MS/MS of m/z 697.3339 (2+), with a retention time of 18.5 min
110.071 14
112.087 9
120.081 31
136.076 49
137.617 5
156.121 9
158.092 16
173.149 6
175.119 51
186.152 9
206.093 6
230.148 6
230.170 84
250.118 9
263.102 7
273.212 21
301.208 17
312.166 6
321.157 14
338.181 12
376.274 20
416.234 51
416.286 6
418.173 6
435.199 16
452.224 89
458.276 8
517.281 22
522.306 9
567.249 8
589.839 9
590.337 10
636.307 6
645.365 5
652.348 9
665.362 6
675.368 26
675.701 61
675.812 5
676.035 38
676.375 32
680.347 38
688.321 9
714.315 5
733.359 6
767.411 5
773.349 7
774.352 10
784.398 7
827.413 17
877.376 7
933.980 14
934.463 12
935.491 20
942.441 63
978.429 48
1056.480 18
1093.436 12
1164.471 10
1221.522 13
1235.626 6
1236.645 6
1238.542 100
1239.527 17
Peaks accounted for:
* 112.09 = Imm-R-NH3
* 120.08 = Imm-F
* 136.08 = Imm-Y
* 158.09 = y1-NH3
* 175.12 = y1
* 230.17 = tag ion
* 263.10 = int(FD)
* 273.21 = a1
* 301.21 = b1
* 321.16 = y2-NH3
* 338.18 = y2
* 416.23 = b2
* 435.20 = y3-NH3
* 452.22 = y3
* 517.28 = b3
* 567.25 = y4
* 652.35 = a4
* 680.35 = b4
* 688.32 = prec-H2O 2+
* 714.32 = y5
* 827.41 = b5
* 877.38 = y6
* 942.44 = b6
* 978.43 = y7
* 1056.48 = b7
Suggested sequence: [TMT6plex]-ADTYFDNYR [99%]
Mods: a TMT 6/10/11-plex tag on the N-terminus; Formula: C60[13C]4H89N14[15N]O20; Precursor error: +1.4 ppm; Matched intensity: 56%; Bond coverage: 8 of 8; Precursor neutral mass: 1392.653 Da; Order not fixed by the main ion series: none

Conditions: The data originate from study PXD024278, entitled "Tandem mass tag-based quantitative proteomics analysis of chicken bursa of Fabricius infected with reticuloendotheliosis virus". Sample organism: Gallus gallus. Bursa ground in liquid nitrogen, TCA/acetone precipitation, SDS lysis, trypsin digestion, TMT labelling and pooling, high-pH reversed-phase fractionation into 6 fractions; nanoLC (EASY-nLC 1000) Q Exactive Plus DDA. Sample conditions: strain: specific-pathogen-free chicken; material: bursa of Fabricius; fraction: 8. The protease used was trypsin. Instrument: Q Exactive Plus; fragmentation: HCD.